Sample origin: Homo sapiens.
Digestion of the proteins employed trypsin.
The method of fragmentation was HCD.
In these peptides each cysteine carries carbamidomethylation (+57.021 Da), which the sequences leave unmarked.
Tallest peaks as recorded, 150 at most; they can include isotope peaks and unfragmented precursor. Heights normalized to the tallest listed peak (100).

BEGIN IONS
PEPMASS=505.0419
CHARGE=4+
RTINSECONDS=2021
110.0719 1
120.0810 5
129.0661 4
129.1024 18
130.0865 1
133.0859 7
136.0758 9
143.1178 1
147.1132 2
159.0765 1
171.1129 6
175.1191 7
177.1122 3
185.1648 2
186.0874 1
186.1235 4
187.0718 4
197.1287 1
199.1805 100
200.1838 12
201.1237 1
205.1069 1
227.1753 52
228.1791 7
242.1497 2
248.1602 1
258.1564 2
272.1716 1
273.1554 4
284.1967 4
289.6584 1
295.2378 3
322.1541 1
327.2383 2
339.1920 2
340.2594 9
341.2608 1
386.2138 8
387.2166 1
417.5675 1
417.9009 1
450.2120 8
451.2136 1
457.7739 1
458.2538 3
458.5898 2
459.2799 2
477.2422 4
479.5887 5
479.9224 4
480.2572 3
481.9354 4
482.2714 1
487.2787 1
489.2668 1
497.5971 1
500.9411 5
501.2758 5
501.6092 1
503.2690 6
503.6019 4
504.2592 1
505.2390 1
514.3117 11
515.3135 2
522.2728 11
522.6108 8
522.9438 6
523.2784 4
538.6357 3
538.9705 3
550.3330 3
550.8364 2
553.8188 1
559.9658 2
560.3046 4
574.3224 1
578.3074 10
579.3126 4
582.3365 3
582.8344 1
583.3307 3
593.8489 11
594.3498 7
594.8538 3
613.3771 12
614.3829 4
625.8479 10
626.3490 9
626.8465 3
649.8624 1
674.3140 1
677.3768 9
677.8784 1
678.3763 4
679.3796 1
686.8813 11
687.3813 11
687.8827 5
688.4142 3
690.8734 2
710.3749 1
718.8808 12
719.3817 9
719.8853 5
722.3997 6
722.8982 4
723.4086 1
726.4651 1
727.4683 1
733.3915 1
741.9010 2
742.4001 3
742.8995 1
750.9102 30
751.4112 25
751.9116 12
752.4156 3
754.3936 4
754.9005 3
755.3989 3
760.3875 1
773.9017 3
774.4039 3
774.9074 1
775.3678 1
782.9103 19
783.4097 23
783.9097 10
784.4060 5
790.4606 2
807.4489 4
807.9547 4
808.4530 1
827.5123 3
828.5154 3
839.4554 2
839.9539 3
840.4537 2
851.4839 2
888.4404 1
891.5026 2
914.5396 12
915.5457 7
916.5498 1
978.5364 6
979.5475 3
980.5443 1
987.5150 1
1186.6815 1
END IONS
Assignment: LLLLGAGESGKSTIVKQM(ox)R [0.99]
Modified residues: oxidation on M18 | Chemical formula: C87H157N25O27S | Theoretical neutral mass: 2016.1401 Da | Precursor error: -0.8 ppm | Share of listed intensity explained: 84% | Measured neutral mass: 2016.138 Da
Identified fragments: y1 at 175.1191, y2 at 322.1541, y3 at 450.2120, y4 at 578.3074, y4^2+ at 289.6584, y5 at 677.3768, y5^2+ at 339.1920, y6 at 790.4606, y7 at 891.5026, y8 at 978.5364, y9^2+ at 553.8188, y10^2+ at 582.3365, y11^2+ at 625.8479, y11^3+ at 417.5675, y13^2+ at 718.8808, y13^3+ at 479.5887, y14^2+ at 754.3936, y14^3+ at 503.2690, y15^2+ at 782.9103, y15^3+ at 522.2728, y16^2+ at 839.4554, y16^3+ at 559.9658, b2 at 227.1753, b3 at 340.2594, y2-64 at 258.1564, y3-64 at 386.2138, y4-64 at 514.3117, y5-64 at 613.3771, y6-64 at 726.4651, y7-64 at 827.5123, y8-64 at 914.5396, y10-64^2+ at 550.3330, y11-64^2+ at 593.8489, y13-64^2+ at 686.8813, y14-64^2+ at 722.3997, y15-64^2+ at 750.9102, y15-18^2+ at 773.9017, y15-17^2+ at 774.4039, y16-64^2+ at 807.4489, a2 at 199.1805, internal GA at 129.0661, internal LG-28 at 143.1178, internal GE-28 at 159.0765, internal LG at 171.1129, internal GAG at 186.0874, internal GK at 186.1235, internal GE at 187.0718, internal LGA at 242.1497, internal SGK at 273.1554, internal LLG at 284.1967, a2 isotope at 200.1838, b2 isotope at 228.1791, b3 isotope at 341.2608, y3-64 isotope at 387.2166, y11^3+ isotope at 417.9009, y3 isotope at 451.2136, y13^3+ isotope at 479.9224, y13^3+ 2nd isotope at 480.2572, y14^3+ isotope at 503.6019, y4-64 isotope at 515.3135, y15^3+ isotope at 522.6108, y15^3+ 2nd isotope at 522.9438, y15^3+ 3rd isotope at 523.2784, y10-64^2+ isotope at 550.8364, y16^3+ isotope at 560.3046, y4 isotope at 579.3126, y10^2+ isotope at 582.8344, y11-64^2+ isotope at 594.3498, y11-64^2+ 2nd isotope at 594.8538, y5-64 isotope at 614.3829, y11^2+ isotope at 626.3490, y11^2+ 2nd isotope at 626.8465, y5 isotope at 678.3763, y5 2nd isotope at 679.3796, y13-64^2+ isotope at 687.3813, y13-64^2+ 2nd isotope at 687.8827, y13^2+ isotope at 719.3817, y13^2+ 2nd isotope at 719.8853, y14-64^2+ isotope at 722.8982, y6-64 isotope at 727.4683, y15-64^2+ isotope at 751.4112, y15-64^2+ 2nd isotope at 751.9116, y15-64^2+ 3rd isotope at 752.4156, y14^2+ isotope at 754.9005, y14^2+ 2nd isotope at 755.3989, y15-17^2+ isotope at 774.9074, y15^2+ isotope at 783.4097, y15^2+ 2nd isotope at 783.9097, y15^2+ 3rd isotope at 784.4060, y16-64^2+ isotope at 807.9547, y16-64^2+ 2nd isotope at 808.4530, y7-64 isotope at 828.5154, y16^2+ isotope at 839.9539, y16^2+ 2nd isotope at 840.4537, y8-64 isotope at 915.5457, y8-64 2nd isotope at 916.5498, y8 isotope at 979.5475, y8 2nd isotope at 980.5443